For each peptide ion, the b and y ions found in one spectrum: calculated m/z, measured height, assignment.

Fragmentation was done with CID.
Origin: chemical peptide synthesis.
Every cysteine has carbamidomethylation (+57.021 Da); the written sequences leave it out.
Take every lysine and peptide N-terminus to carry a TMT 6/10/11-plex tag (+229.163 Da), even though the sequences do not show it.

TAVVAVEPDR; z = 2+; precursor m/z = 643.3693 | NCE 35
- 899.540 / 100 <b7>
- 387.199 / 63 <y3>
- 501.323 / 40 <b3>
- 770.497 / 40 <b6>
- 671.429 / 35 <b5>
- 1111.620 / 34 <b9>
- 600.392 / 33 <b4>
- 785.415 / 27 <y7>
- 955.521 / 24 <y9>
- 402.255 / 23 <b2>
- 686.347 / 20 <y6>
- 884.484 / 20 <y8>
- 615.310 / 14 <y5>
- 331.218 / 13 <b1>
- 516.241 / 12 <y4>

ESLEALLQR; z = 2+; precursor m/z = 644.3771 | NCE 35
- 872.493 / 100 <b6>
- 688.371 / 99 <b4>
- 600.383 / 96 <y5>
- 759.409 / 67 <b5>
- 929.541 / 60 <y8>
- 985.577 / 58 <b7>
- 359.213 / 33 <b1>
- 1113.635 / 33 <b8>
- 729.425 / 22 <y6>
- 446.245 / 21 <b2>
- 559.329 / 20 <b3>
- 842.509 / 20 <y7>
- 529.346 / 14 <y4>
- 416.262 / 11 <y3>
- 303.178 / 3 <y2>

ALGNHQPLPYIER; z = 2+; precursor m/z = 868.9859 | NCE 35
- 850.473 / 100 <b6>
- 887.499 / 98 <y7>
- 722.415 / 43 <b5>
- 677.362 / 40 <y5>
- 1060.610 / 37 <b8>
- 585.356 / 32 <b4>
- 1015.557 / 26 <y8>
- 1152.616 / 26 <y9>
- 662.344 / 24 <y11(2+)>
- 1323.680 / 24 <y11>
- 1562.853 / 23 <b12>
- 781.930 / 17 <b12(2+)>
- 660.867 / 16 <b10(2+)>
- 790.446 / 16 <y6>
- 301.207 / 14 <b1>
- 414.291 / 14 <b2>
- 471.313 / 14 <b3>
- 1436.765 / 14 <y12>
- 718.886 / 12 <y12(2+)>
- 530.809 / 11 <b8(2+)>
- 717.409 / 11 <b11(2+)>
- 1266.659 / 11 <y10>
- 417.246 / 9 <y3>
- 474.267 / 7 <b7(2+)>
- 947.526 / 7 <b7>
- 580.309 / 6 <y4>
- 1320.726 / 6 <b10>
- 1433.810 / 4 <b11>
- 304.162 / 3 <y2>
- 576.812 / 3 <y9(2+)>
- 633.833 / 3 <y10(2+)>
- 1157.663 / 3 <b9>
- 425.740 / 2 <b6(2+)>
- 508.282 / 2 <y8(2+)>
- 579.335 / 2 <b9(2+)>

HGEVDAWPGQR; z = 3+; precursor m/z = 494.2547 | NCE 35
- 457.252 / 100 <y4>
- 512.756 / 59 <b7(2+)>
- 419.716 / 47 <b6(2+)>
- 384.198 / 41 <b5(2+)>
- 838.426 / 25 <b6>
- 561.282 / 22 <b8(2+)>
- 229.130 / 19 <y4(2+)>
- 643.331 / 19 <y5>
- 322.169 / 16 <y5(2+)>
- 653.823 / 12 <b10(2+)>
- 326.684 / 9 <b4(2+)>
- 360.199 / 9 <y3>
- 553.293 / 9 <b3>
- 652.362 / 9 <b4>
- 714.368 / 9 <y6>
- 829.395 / 9 <y7>
- 175.119 / 6 <y1>
- 277.150 / 6 <b3(2+)>
- 464.735 / 6 <y8(2+)>
- 589.793 / 6 <b9(2+)>
- 767.389 / 6 <b5>
- 1024.505 / 6 <b7>
- 367.229 / 3 <b1>
- 529.257 / 3 <y9(2+)>
- 557.767 / 3 <y10(2+)>

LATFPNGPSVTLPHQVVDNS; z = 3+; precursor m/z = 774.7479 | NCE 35
- 555.283 / 100 <y10(2+)>
- 994.562 / 100 <b17(2+)>
- 662.407 / 50 <b4>
- 759.460 / 43 <b5>
- 895.427 / 43 <y8>
- 696.859 / 36 <y13(2+)>
- 945.028 / 36 <b16(2+)>
- 1052.075 / 36 <b18(2+)>
- 1109.559 / 29 <y10>
- 648.333 / 21 <y12(2+)>
- 830.918 / 21 <y16(2+)>
- 343.254 / 14 <b1>
- 661.315 / 14 <y6>
- 725.370 / 14 <y14(2+)>
- 873.503 / 14 <b6>
- 930.525 / 14 <b7>
- 1008.511 / 14 <y9>
- 335.120 / 7 <y3>
- 434.188 / 7 <y4>
- 504.759 / 7 <y9(2+)>
- 990.495 / 7 <y19(2+)>